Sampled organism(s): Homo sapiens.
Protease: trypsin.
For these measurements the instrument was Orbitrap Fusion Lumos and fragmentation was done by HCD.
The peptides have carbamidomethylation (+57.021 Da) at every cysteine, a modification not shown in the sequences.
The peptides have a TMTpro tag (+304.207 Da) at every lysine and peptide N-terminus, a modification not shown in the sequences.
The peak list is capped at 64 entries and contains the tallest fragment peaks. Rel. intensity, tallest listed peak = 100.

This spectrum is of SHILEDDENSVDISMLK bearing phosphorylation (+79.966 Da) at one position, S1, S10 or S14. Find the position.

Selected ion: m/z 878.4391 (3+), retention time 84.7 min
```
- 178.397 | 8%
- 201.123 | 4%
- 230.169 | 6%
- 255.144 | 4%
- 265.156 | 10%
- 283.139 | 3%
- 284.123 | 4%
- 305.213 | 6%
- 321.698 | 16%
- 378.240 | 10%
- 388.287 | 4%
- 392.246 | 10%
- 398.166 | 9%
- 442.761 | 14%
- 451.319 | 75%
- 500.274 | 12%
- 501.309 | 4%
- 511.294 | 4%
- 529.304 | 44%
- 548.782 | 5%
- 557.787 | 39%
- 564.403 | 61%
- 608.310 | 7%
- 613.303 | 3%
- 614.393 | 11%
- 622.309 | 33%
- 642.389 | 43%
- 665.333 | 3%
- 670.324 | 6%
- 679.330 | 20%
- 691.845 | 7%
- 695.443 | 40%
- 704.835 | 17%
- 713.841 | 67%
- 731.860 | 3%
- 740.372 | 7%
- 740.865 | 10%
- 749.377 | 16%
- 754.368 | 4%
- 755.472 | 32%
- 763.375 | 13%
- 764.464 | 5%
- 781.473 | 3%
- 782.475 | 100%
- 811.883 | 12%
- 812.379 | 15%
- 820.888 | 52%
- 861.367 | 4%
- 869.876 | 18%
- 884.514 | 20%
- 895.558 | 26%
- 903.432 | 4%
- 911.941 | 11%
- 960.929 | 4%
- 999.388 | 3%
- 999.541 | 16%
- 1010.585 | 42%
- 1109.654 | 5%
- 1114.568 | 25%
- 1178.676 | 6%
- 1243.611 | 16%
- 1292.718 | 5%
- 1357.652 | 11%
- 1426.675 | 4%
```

Compatible with y4 at 782.475, y5 at 895.558 and y6 at 1010.585: S10. Not compatible: S14. Localization to S10 is in line with b2 at 529.304, b7++ at 557.787 and b3 at 642.389; localization to S1 is not. The site is S10: SHILEDDENS(+79.97)VDISMLK.

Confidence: 99%
Peak identities: int(IS) at 201.123 | b2++ at 265.156 | cleaved tag at 305.213 | b3++ at 321.698 | b4++ at 378.240 | b1 at 392.246 | b5++ at 442.761 | y1 at 451.319 | b6++ at 500.274 | a2 at 501.309 | b2-H2O at 511.294 | b2 at 529.304 | b7-H2O++ at 548.782 | b7++ at 557.787 | y2 at 564.403 | b8-H2O++ at 613.303 | a3 at 614.393 | b8++ at 622.309 | b3 at 642.389 | b9-H2O++ at 670.324 | b9++ at 679.330 | y3 at 695.443 | b10-H3PO4++ at 713.841 | b4 at 755.472 | b11-H3PO4++ at 763.375 | y4-H2O at 764.464 | y4 at 782.475 | b12-H3PO4++ at 820.888 | b12-NH3++ at 861.367 | b12++ at 869.876 | b5 at 884.514 | y5 at 895.558 | b14-H2O++ at 960.929 | b6 at 999.541 | y6 at 1010.585 | y7 at 1109.654 | b7 at 1114.568 | y8-H3PO4 at 1178.676 | b8 at 1243.611 | y9-H3PO4 at 1292.718 | b9 at 1357.652 | b10-H3PO4 at 1426.675